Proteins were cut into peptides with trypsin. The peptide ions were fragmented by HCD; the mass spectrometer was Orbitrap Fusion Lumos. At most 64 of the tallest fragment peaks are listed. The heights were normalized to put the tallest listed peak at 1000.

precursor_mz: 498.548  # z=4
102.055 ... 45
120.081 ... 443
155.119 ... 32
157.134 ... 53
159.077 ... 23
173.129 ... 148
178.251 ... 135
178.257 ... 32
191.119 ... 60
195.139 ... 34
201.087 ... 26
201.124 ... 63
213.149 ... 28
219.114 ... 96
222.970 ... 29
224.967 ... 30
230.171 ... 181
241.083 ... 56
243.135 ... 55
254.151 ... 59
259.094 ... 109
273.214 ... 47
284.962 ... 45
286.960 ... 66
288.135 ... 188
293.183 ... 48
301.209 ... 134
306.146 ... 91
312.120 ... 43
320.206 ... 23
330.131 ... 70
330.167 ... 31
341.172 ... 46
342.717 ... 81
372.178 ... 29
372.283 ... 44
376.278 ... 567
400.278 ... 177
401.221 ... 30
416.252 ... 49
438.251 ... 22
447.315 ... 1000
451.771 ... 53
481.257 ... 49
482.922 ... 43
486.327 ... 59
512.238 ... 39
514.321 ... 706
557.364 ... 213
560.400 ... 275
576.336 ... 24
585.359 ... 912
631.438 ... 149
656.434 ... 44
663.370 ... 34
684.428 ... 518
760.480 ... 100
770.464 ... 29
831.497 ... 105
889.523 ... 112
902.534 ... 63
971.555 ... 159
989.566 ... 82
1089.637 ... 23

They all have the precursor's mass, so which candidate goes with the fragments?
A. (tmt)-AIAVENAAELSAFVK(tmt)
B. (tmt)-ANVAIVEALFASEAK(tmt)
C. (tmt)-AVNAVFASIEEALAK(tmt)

(tmt)-AVNAVFASIEEALAK(tmt), choice C. Count the b and y ions that match: 2 for A, 5 for B and 15 for C.

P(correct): 99%
Marked peaks:
376.278  y1
447.315  y2
560.400  y3
631.438  y4
760.480  y5
889.523  y6
1089.637  y8
301.209  b1
400.278  b2
514.321  b3
585.359  b4
684.428  b5
831.497  b6
902.534  b7
989.566  b8
971.555  b8-H2O
273.214  a1
372.283  a2
486.327  a3
557.364  a4
656.434  a5
159.077  internal AS
173.129  internal SI-CO
191.119  internal FA-CO
201.087  internal EA
201.124  internal SI
219.114  internal FA
241.083  internal EE-H2O
243.135  internal IE
259.094  internal EE
288.135  internal FAS-H2O
306.146  internal FAS
312.120  internal EEA-H2O
330.131  internal EEA
330.167  internal SIE
372.178  internal IEE
102.055  imm. E
120.081  imm. F
230.171  cleaved tag